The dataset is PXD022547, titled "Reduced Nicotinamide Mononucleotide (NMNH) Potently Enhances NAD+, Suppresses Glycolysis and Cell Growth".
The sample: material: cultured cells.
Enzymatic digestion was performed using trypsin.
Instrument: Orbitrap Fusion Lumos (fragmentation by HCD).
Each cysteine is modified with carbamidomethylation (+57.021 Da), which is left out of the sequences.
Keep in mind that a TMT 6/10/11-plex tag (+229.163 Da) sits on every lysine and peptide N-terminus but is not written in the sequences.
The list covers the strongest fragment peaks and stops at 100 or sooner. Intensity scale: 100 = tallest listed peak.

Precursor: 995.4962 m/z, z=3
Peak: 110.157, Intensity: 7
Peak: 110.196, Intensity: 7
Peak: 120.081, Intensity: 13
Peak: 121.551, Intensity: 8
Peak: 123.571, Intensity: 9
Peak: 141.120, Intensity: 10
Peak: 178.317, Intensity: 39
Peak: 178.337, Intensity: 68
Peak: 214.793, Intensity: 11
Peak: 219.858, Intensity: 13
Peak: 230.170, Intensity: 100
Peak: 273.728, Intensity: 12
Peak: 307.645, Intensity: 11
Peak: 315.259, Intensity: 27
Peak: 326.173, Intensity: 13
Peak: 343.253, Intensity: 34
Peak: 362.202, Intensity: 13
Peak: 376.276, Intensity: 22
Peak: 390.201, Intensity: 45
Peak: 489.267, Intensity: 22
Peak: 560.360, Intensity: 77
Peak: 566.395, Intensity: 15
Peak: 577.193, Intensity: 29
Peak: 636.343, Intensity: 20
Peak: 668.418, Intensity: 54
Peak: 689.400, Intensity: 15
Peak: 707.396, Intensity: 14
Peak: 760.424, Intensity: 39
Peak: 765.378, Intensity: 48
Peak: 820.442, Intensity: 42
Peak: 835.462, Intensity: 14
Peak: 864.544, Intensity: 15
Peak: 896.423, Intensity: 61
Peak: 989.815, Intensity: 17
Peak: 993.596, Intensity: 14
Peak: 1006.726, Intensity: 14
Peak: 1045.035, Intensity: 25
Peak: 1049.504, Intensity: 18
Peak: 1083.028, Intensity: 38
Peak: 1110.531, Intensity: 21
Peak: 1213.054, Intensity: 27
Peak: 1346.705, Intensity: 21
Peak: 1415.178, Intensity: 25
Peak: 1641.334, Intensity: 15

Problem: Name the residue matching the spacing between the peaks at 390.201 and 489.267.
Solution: They sit 99.066 apart, and that matches valine (V) (residue mass 99.068).

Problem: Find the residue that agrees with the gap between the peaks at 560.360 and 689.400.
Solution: The interval measures 129.040 and matches glutamate (E), residue mass 129.043.

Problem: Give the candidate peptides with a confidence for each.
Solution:
#1 CVFEMPNENDKLNDMEPSK (confidence 0.99)

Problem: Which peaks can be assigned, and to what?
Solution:
Imm-F: 120.08
intact tag: 230.17
a1: 362.20
y1: 376.28
b1: 390.20
b2: 489.27
y3: 560.36
b3: 636.34
y4: 689.40
y9(2+): 760.42
b4: 765.38
y5: 820.44
b5: 896.42
precursor-17(3+): 989.82
y14(2+): 1045.04
y7: 1049.50
b14(2+): 1083.03
b16(2+): 1213.05

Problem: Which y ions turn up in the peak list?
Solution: y1, y3, y4, y5, y7, y9 and y14.

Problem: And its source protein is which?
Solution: Vesicle-associated membrane protein-associated protein A (VAPA, Q9P0L0), residues 128 to 146.

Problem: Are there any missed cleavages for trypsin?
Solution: 1 missed: after K11.

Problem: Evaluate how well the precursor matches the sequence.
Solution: The theoretical m/z is 995.4972, which gives an error of -1.0 ppm.